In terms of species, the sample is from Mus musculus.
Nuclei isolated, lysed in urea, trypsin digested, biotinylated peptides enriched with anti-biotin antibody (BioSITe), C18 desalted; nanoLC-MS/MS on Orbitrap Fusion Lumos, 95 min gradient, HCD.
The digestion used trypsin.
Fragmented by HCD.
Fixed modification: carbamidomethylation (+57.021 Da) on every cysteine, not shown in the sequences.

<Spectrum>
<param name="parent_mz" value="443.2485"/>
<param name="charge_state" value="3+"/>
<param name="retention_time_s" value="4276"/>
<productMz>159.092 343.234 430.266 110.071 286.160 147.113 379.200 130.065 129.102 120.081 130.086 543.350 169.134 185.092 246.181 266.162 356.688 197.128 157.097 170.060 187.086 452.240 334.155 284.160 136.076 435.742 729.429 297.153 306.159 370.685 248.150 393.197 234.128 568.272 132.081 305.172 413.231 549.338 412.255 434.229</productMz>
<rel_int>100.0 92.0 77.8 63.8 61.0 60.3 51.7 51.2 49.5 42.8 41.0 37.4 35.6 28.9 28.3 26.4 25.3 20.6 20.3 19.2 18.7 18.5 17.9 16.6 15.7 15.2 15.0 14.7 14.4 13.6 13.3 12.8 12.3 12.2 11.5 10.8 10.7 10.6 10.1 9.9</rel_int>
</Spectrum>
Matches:
* HKWFWLSPVK 99%
Modified residues: none
Elemental formula: C68H94N16O12
Calculated mass: 1326.7237 Da
Precursor error: -0.0 ppm
Intensity explained: 71%
Cleavages seen: 8 of 9
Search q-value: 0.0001
Source protein: HEAT repeat-containing protein 1 (Heatr1, G3X9B1)
Organism: Mus musculus
Residues the ladder does not order: H1-K2
Explained peaks:
m/z 147.113: y1
m/z 246.181: y2
m/z 343.234: y3
m/z 430.266: y4
m/z 543.350: y5
m/z 729.429: y6
m/z 266.162: b2
m/z 452.240: b3
m/z 393.197: b5^2+
m/z 129.102: y1-H2O
m/z 130.086: y1-NH3
m/z 412.255: y4-H2O
m/z 248.150: b2-H2O
m/z 434.229: b3-H2O
m/z 157.097: int. SP-CO
m/z 169.134: int. PV-CO
m/z 185.092: int. SP
m/z 197.128: int. PV
m/z 284.160: int. SPV
m/z 306.159: int. WF-CO
m/z 334.155: int. WF
m/z 110.071: imm(H)
m/z 120.081: imm(F)
m/z 159.092: imm(W)